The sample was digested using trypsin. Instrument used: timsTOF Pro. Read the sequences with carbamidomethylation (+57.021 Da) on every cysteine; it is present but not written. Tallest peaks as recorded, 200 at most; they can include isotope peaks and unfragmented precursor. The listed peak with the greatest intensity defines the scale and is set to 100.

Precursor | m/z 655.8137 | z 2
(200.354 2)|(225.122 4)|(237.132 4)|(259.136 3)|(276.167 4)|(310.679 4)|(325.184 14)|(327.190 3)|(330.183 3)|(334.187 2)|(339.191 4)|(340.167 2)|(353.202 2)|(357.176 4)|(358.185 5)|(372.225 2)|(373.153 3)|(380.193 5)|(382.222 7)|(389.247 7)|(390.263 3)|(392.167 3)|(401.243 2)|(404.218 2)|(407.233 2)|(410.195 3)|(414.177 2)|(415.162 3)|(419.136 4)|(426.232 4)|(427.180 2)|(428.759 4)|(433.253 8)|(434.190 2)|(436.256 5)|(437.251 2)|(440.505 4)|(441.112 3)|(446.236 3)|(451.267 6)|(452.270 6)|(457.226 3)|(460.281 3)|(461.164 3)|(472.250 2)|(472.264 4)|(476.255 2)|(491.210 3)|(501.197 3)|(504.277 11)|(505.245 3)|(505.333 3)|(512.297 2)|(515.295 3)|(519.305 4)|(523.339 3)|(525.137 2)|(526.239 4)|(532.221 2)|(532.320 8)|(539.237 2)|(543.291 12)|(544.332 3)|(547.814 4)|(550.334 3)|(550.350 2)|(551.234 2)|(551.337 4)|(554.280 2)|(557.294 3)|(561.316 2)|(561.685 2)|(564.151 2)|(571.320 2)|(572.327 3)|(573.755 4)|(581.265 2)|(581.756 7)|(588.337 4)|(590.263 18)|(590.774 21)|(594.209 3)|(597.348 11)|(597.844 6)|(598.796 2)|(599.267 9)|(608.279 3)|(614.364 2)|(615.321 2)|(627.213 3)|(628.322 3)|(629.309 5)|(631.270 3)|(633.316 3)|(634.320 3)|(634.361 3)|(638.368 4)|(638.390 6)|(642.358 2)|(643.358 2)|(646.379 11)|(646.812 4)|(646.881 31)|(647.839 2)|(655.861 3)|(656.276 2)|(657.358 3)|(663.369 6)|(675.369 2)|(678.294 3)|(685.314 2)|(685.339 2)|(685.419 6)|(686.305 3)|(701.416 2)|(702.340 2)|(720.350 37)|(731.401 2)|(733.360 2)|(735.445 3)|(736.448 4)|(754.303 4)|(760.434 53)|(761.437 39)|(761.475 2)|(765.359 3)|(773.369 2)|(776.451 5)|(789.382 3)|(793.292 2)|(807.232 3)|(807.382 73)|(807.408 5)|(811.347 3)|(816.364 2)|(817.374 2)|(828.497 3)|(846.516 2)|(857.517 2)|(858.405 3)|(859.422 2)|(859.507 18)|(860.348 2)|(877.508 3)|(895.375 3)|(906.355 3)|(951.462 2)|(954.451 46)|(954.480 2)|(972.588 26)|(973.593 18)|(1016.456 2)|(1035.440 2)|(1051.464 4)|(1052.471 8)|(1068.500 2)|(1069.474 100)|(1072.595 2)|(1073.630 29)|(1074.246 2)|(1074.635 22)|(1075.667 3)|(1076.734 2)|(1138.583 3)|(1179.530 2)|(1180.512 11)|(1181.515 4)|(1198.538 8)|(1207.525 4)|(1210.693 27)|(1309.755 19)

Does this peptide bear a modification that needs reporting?
The answer is no.

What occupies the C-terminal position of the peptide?
R (arginine).

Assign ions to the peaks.
y(2) 276.17; y(3) 389.25; y(4) 504.28; y(5) 633.32; y(6) 720.35; y(7) 807.38; y(8) 954.45; y(9) 1069.47; y(10) 2+ 599.27; b(3) 357.18; y(2)-NH3 259.14; y(3)-NH3 372.23; y(6)-H2O 702.34; y(7)-H2O 789.38; y(9)-H2O 1051.46; y(9)-H2O 2+ 526.24; y(10)-H2O 1179.53; y(10)-NH3 1180.51; y(10)-H2O 2+ 590.26; b(2)-NH3 225.12; precursor-H2O 2+ 646.81; int SSED 419.14; y(10)-NH3 13C 1181.52

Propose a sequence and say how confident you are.
IQDFSSEDLTR - confident

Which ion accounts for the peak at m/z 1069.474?
m/z 1069.474 is y(9): the last 9 residues (DFSSEDLTR), charge 1+.

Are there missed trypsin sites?
Zero missed sites.

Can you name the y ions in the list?
y2, y3, y4, y5, y6, y7, y8, y9 and y10.

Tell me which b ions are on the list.
b3.